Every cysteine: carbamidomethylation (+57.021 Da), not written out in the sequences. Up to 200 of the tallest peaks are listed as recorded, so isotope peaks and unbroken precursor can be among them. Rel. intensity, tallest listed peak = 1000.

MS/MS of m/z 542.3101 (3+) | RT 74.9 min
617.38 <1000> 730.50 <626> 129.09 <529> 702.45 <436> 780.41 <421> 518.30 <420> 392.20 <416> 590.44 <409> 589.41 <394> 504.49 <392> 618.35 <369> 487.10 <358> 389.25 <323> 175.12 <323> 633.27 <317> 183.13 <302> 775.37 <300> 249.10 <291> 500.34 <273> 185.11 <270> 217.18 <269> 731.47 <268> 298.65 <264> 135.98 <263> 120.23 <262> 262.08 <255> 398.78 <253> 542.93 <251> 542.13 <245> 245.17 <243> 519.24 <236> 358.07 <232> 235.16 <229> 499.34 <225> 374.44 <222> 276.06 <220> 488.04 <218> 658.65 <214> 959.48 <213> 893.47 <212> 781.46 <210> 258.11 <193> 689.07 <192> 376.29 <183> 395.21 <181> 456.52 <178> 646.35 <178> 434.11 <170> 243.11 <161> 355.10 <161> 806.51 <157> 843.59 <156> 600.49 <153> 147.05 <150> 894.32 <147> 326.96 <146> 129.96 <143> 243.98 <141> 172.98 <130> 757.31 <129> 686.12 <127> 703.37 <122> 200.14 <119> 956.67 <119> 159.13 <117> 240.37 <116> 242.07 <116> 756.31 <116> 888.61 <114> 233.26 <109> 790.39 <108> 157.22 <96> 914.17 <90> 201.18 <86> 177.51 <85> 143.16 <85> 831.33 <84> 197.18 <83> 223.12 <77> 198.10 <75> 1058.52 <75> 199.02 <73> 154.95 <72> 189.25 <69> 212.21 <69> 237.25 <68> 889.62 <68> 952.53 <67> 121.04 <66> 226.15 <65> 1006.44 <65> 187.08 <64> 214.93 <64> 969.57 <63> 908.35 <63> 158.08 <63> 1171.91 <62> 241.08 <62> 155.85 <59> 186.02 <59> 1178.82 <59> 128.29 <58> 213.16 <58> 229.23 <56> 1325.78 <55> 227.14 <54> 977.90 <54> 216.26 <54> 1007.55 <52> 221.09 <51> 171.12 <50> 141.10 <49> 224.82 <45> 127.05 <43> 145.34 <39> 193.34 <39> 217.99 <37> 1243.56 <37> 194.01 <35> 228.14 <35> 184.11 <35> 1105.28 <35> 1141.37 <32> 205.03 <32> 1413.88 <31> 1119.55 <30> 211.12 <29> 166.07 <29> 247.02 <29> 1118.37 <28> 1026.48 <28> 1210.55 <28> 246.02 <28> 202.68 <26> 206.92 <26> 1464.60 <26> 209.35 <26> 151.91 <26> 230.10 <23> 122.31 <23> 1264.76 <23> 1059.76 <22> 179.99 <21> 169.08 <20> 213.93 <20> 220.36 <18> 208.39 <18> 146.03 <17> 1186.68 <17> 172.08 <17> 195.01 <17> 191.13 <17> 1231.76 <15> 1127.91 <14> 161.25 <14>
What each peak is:
129.09 → y1-H2O
147.05 → y1
183.13 → a2
211.12 → b2
245.17 → y2-NH3
262.08 → y2
504.49 → y4
646.35 → y6
756.31 → y14 2+
775.37 → y7
888.61 → y8
889.62 → y8 M+1
959.48 → y9
1058.52 → y10
1186.68 → y11
Proposed peptide: LPLDKVALEAALEDK
Conf.: high
Formula: C73H125N17O24
Calculated monoisotopic mass: 1623.9083 Da
Precursor mass error: +0.1 ppm
Matched intensity: 14%
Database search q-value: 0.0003
From protein: Adenylosuccinate lyase (purB, A0R4I6)
Species: Mycolicibacterium smegmatis
Measured neutral mass: 1623.908 Da
Order not fixed by the main ion series: L3-D4, L12-E13

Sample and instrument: Derived from Mycolicibacterium smegmatis. The sample: material: whole cells; medium: Middlebrook 7H9; time: mid-exponential phase (OD600 0.8); genotype: nagA deletion mutant. The digestion used trypsin. The mass spectrometer used for acquisition was Orbitrap Fusion. Fragments were measured at unit resolution, so match them within 0.5 m/z.